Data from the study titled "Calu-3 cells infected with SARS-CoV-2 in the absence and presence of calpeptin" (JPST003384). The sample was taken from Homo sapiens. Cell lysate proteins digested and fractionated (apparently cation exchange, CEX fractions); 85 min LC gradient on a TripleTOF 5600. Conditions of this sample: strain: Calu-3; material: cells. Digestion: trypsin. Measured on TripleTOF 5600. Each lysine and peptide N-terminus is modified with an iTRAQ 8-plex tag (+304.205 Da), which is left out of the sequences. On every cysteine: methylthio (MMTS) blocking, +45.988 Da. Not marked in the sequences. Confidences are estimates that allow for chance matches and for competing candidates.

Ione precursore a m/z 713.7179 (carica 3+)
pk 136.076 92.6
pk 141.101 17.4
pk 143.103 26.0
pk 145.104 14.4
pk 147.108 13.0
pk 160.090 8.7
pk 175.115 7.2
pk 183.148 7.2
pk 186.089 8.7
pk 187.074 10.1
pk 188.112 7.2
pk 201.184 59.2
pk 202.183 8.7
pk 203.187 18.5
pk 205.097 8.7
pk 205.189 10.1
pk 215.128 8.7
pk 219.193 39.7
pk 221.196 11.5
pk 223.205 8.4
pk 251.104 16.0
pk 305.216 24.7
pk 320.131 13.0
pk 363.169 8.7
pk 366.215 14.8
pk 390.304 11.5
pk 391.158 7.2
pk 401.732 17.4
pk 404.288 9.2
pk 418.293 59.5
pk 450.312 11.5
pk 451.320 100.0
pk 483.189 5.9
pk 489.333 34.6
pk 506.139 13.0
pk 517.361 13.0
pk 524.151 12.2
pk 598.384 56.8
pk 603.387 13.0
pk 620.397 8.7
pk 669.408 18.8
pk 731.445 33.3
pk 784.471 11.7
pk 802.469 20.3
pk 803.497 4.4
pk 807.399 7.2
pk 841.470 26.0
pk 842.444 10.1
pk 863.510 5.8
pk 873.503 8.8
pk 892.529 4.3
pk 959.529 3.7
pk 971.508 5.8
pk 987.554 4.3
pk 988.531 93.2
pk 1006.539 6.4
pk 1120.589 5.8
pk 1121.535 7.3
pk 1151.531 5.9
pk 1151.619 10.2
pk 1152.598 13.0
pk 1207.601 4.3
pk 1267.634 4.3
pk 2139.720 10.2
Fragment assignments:
| m/z | ion |
|---|---|
| 136.076 | imm. Y |
| 205.097 | int(FG) |
| 390.304 | a1 |
| 391.158 | int(FGDA) |
| 418.293 | b1 |
| 451.320 | y1 |
| 483.189 | int(DYFG) |
| 489.333 | b2 |
| 598.384 | y2 |
| 603.387 | b3 |
| 731.445 | b4 |
| 784.471 | b5-H2O |
| 802.469 | b5 |
| 841.470 | y5 |
| 873.503 | b6 |
| 971.508 | b7-NH3 |
| 988.531 | b7 |
| 1151.619 | b8 |
Rank 1: LANQAADYFGDAFK - secure
Modifications: only the fixed ones
Formula: C84[13C]14H147N23[15N]2O28
Calculated monoisotopic mass: 2138.1258 Da
Precursor mass error: +2.8 ppm
Share of listed intensity explained: 52%
Cleavages seen: 11 of 13
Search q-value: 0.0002
Source protein: Programmed cell death 6-interacting protein (PDCD6IP, Q8WUM4)
Location: 216-229